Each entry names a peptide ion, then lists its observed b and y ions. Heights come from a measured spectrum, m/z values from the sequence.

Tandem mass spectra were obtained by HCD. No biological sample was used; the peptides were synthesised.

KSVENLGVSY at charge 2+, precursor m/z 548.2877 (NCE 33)
[182.08 1000] <y1>
[216.13 13] <b2>
[269.11 847] <y2>
[315.20 22] <b3>
[336.19 31] <b6 2+>
[364.70 27] <b7 2+>
[425.20 7] <y4>
[444.25 42] <b4>
[457.75 28] <b9 2+>
[558.29 107] <b5>
[652.33 11] <y6>
[671.37 78] <b6>
[728.39 316] <b7>
[827.46 345] <b8>
[914.49 118] <b9>

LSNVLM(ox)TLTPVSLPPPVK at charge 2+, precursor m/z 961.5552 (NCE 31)
[147.11 90] <y1>
[201.12 132] <b2>
[315.17 430] <b3>
[414.23 178] <b4>
[440.29 132] <y4>
[537.34 1000] <y5>
[674.35 94] <b6>
[737.46 122] <y7>
[933.58 549] <y9>
[989.53 156] <b9>
[1034.62 392] <y10>
[1147.71 223] <y11>
[1248.76 332] <y12>
[1395.79 263] <y13>
[1508.88 189] <y14>

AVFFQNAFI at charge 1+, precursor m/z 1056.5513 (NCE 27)
[171.11 110] <b2>
[279.17 134] <y2>
[318.18 720] <b3>
[464.25 43] <y4>
[465.25 282] <b4>
[592.31 165] <y5>
[593.31 228] <b5>
[707.35 277] <b6>
[739.38 60] <y6>
[778.39 1000] <b7>
[886.45 37] <y7>
[925.46 158] <b8>

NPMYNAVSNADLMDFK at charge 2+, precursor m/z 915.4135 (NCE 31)
[147.11 128] <y1>
[212.10 538] <b2>
[294.18 499] <y2>
[343.14 737] <b3>
[409.21 296] <y3>
[506.21 245] <b4>
[540.25 366] <y4>
[620.25 100] <b5>
[653.33 451] <y5>
[691.29 201] <b6>
[768.36 262] <y6>
[790.36 66] <b7>
[839.40 211] <y7>
[858.39 69] <y15 2+>
[953.44 233] <y8>
[991.43 11] <b9>
[1040.47 1000] <y9>
[1062.47 27] <b10>
[1139.54 551] <y10>
[1177.49 36] <b11>
[1210.58 382] <y11>
[1290.58 26] <b12>
[1324.62 619] <y12>
[1487.68 516] <y13>
[1618.72 118] <y14>

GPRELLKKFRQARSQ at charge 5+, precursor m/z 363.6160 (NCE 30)
[147.08 57] <y1>
[155.08 40] <b2>
[156.09 25] <b3 2+>
[220.62 29] <b4 2+>
[234.11 30] <y2>
[277.16 38] <b5 2+>
[311.18 86] <b3>
[383.56 44] <y9 3+>
[421.25 118] <y10 3+>
[440.23 63] <b4>
[446.74 570] <y7 2+>
[458.95 60] <y11 3+>
[461.25 48] <y4>
[475.62 22] <b12 3+>
[510.79 1000] <y8 2+>
[553.31 231] <b5>
[574.84 598] <y9 2+>
[589.31 66] <y5>
[631.38 154] <y10 2+>
[666.39 120] <b6>
[794.49 27] <b7>